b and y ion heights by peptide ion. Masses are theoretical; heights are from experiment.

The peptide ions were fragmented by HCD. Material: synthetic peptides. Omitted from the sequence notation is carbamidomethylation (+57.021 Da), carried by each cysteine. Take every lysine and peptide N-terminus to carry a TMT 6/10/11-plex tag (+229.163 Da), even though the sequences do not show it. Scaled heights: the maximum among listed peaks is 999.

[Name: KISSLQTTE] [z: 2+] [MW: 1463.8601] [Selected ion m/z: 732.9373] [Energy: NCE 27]
n	Mass	relative abundance	label
1	148.060	50	y1
2	249.108	160	y2
3	350.156	70	y3
4	437.792	120	b4^2
5	478.214	50	y4
6	494.334	220	b5^2
7	558.363	999	b6^2
8	608.887	779	b7^2
9	659.411	509	b8^2
10	700.512	60	b2
11	787.544	30	b3
12	874.576	50	b4
13	878.447	10	y8
14	987.660	90	b5
15	1115.719	120	b6
16	1216.767	30	b7
$$$$

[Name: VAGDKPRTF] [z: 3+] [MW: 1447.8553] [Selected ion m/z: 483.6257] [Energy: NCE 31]
n	Mass	relative abundance	label
1	166.086	60	y1
2	267.134	60	y2
3	329.239	70	b1
4	400.276	40	b2
5	439.276	999	y5^2
6	457.297	40	b3
7	465.295	639	b5^2
8	513.821	30	b6^2
9	520.288	120	y4
10	560.819	190	y8^2
11	572.324	809	b4
12	1120.631	40	y8
$$$$

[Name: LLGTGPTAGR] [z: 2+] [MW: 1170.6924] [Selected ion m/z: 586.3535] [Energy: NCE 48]
n	Mass	relative abundance	label
1	175.119	739	y1
2	232.140	160	y2
3	303.178	180	y3
4	343.254	999	b1
5	404.225	30	y4
6	456.338	310	b2
7	501.278	110	y5
8	513.360	290	b3
9	558.299	140	y6
10	614.407	230	b4
11	659.347	40	y7
12	671.429	480	b5
13	716.369	160	y8
14	829.453	160	y9
15	869.529	40	b7
$$$$

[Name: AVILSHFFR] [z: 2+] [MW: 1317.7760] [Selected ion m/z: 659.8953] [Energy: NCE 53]
n	Mass	relative abundance	label
1	175.119	430	y1
2	301.207	909	b1
3	322.187	80	y2
4	400.276	999	b2
5	469.256	70	y3
6	513.360	769	b3
7	606.315	30	y4
8	626.444	330	b4
9	693.347	20	y5
10	713.476	150	b5
11	806.431	20	y6
$$$$

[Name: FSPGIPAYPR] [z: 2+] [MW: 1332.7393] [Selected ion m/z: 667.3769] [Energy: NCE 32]
n	Mass	relative abundance	label
1	175.119	190	y1
2	272.172	280	y2
3	377.239	699	b1
4	435.235	60	y3
5	464.271	739	b2
6	506.272	20	y4
7	561.323	20	b3
8	603.325	519	y5
9	618.345	340	b4
10	716.409	30	y6
11	731.429	999	b5
12	773.430	90	y7
13	828.482	40	b6
14	870.483	969	y8
15	899.519	470	b7
16	957.515	839	y9
17	1062.582	320	b8
$$$$

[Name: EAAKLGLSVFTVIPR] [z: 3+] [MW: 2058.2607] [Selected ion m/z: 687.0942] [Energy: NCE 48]
n	Mass	relative abundance	label
1	175.119	669	y1
2	272.172	999	y2
3	359.213	749	b1
4	385.256	180	y3
5	429.776	400	b4^2
6	430.250	440	b2
7	484.324	130	y4
8	486.318	220	b5^2
9	501.287	310	b3
10	514.829	529	b6^2
11	571.371	460	b7^2
12	585.372	100	y5
13	614.887	899	b8^2
14	664.421	340	b9^2
15	732.440	110	y6
16	737.955	190	b10^2
17	788.479	70	b11^2
18	815.516	40	y13^2
19	831.509	50	y7
20	851.035	20	y14^2
21	858.545	30	b4
22	918.541	120	y8
23	971.629	10	b5
24	1028.651	20	b6
25	1031.625	40	y9
26	1088.646	140	y10
27	1141.734	20	b7
28	1201.730	100	y11
29	1228.767	20	b8
30	1474.903	10	b10
$$$$

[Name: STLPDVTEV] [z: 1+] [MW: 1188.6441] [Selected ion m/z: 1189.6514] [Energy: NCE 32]
n	Mass	relative abundance	label
1	317.202	140	b1
2	418.250	579	b2
3	531.334	999	b3
4	628.387	20	b4
5	659.325	130	y6
6	743.414	869	b5
7	772.409	20	y7
8	842.482	300	b6
9	943.530	140	b7
10	1072.572	160	b8
$$$$

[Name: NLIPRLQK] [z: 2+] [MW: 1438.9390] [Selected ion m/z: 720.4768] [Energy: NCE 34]
n	Mass	relative abundance	label
1	344.213	769	b1
2	376.276	330	y1
3	412.271	40	b5^2
4	435.790	60	y5^2
5	457.297	999	b2
6	492.332	20	y6^2
7	504.334	130	y2
8	532.843	40	b7^2
9	570.381	699	b3
10	617.418	150	y3
11	823.535	60	b5
12	870.572	230	y5
13	936.619	30	b6
14	983.656	60	y6
15	1064.678	30	b7
16	1096.740	60	y7
$$$$

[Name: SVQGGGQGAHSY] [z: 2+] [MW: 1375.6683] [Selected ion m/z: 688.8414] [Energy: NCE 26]
n	Mass	relative abundance	label
1	269.113	20	y2
2	317.202	20	b1
3	406.172	260	y3
4	416.271	30	b2
5	477.209	30	y4
6	534.231	70	y5
7	544.329	60	b3
8	554.788	999	b10^2
9	598.305	639	b11^2
10	601.351	20	b4
11	658.372	30	b5
12	662.289	10	y6
13	715.394	50	b6
14	719.311	20	y7
15	776.332	10	y8
16	833.354	50	y9
17	843.452	130	b7
18	900.474	150	b8
19	961.412	10	y10
20	971.511	739	b9
21	1060.481	20	y11
22	1108.570	20	b10
$$$$

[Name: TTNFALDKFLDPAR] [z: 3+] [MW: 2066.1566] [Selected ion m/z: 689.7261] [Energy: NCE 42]
n	Mass	relative abundance	label
1	175.119	340	y1
2	246.156	10	y2
3	331.218	60	b1
4	343.209	999	y3
5	432.266	30	b2
6	538.327	30	y7^2
7	546.308	70	b3
8	675.395	30	b8^2
9	693.377	50	b4
10	748.929	20	b9^2
11	764.414	50	b5
12	805.471	10	b10^2
13	862.985	60	b11^2
14	877.498	20	b6
15	992.525	40	b7
$$$$

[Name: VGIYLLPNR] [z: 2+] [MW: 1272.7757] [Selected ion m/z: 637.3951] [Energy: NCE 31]
n	Mass	relative abundance	label
1	175.119	480	y1
2	289.162	20	y2
3	329.239	569	b1
4	386.215	290	y3
5	386.260	200	b2
6	612.383	170	y5
7	662.407	559	b4
8	775.492	959	b5
9	888.576	999	b6
10	945.552	899	y8
11	985.628	20	b7
12	1099.671	170	b8
$$$$

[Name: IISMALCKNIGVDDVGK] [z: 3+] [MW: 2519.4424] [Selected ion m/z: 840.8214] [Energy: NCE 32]
n	Mass	relative abundance	label
1	343.254	999	b1
2	376.276	400	y1
3	433.297	400	y2
4	456.338	599	b2
5	532.366	999	y3
6	543.370	400	b3
7	647.393	799	y4
8	674.411	400	b4
9	688.414	400	b8^2
10	745.448	999	b5
11	762.419	400	y5
12	801.977	999	b10^2
13	830.488	400	b11^2
14	831.966	400	y11^2
15	858.532	200	b6
16	880.022	400	b12^2
17	918.509	999	y7
18	924.027	200	y13^2
19	937.536	599	b13^2
20	995.049	799	b14^2
21	1033.063	799	y15^2
22	1044.583	200	b15^2
23	1089.605	799	y16^2
24	1145.636	200	y9
$$$$

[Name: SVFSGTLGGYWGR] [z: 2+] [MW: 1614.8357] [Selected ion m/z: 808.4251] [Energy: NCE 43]
n	Mass	relative abundance	label
1	175.119	470	y1
2	232.140	120	y2
3	317.202	999	b1
4	416.271	440	b2
5	418.220	100	y3
6	455.233	70	y8^2
7	527.259	10	y10^2
8	563.339	230	b3
9	581.283	40	y4
10	638.305	50	y5
11	650.371	110	b4
12	695.326	80	y6
13	707.393	150	b5
14	909.458	20	y8
15	921.524	50	b7
16	966.479	50	y9
17	978.546	60	b8
18	1035.567	110	b9
19	1053.511	60	y10
20	1198.631	10	b10
21	1200.580	70	y11
22	1299.648	20	y12
23	1441.731	20	b12
$$$$

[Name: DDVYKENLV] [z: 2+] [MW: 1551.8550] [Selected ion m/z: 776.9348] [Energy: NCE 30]
n	Mass	relative abundance	label
1	231.170	40	y2
2	345.197	330	b1
3	460.224	779	b2
4	540.310	290	b5^2
5	559.292	190	b3
6	604.832	460	b6^2
7	661.853	999	b7^2
8	718.395	639	b8^2
9	722.356	100	b4
10	831.514	70	y5
11	994.577	80	y6
12	1093.646	120	y7
13	1208.672	60	y8
$$$$